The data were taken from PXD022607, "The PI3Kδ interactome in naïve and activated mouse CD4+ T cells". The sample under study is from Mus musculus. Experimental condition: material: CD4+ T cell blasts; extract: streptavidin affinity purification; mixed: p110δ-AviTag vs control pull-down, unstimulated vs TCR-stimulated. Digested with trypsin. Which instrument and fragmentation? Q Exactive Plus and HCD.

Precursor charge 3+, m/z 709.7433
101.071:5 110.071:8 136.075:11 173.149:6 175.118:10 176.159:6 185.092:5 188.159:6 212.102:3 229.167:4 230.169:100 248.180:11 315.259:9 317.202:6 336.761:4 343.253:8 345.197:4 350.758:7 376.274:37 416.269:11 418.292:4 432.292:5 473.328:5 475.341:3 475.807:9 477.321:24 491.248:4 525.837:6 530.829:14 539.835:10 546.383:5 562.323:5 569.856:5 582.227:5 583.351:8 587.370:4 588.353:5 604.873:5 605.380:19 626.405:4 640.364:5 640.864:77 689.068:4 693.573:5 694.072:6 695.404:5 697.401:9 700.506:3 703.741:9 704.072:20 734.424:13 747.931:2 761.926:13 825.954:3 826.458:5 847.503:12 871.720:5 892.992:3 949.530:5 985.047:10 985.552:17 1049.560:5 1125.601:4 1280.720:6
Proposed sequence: (+229.16)-LK(+229.16)YSQSDLEQTK(+229.16), 99%
Monoisotopic mass: 2126.2192 Da
Cleavages seen: 11 of 11
From protein: Structural maintenance of chromosomes protein 1A (Smc1a, Q9CU62)
Position in protein: 712-723
Taxon: Mus musculus
Fragment matches:
y1	376.27
y2	477.32
y3	605.38
y4	734.42
y5	847.50
y7	1049.56
y11++	892.99
b1	343.25
b2	700.51
b2++	350.76
b3++	432.29
b4++	475.81
b5++	539.84
b6++	583.35
b7	1280.72
b7++	640.86
b8++	697.40
b9++	761.93
b10++	825.95
y3-H2O	587.37
y3-NH3	588.35
b5-H2O++	530.83
a1	315.26
precursor-H2O+++	703.74
precursor-NH3+++	704.07
immonium Q	101.07
immonium Y	136.08
cleaved tag	230.17
b10++ M+1	826.46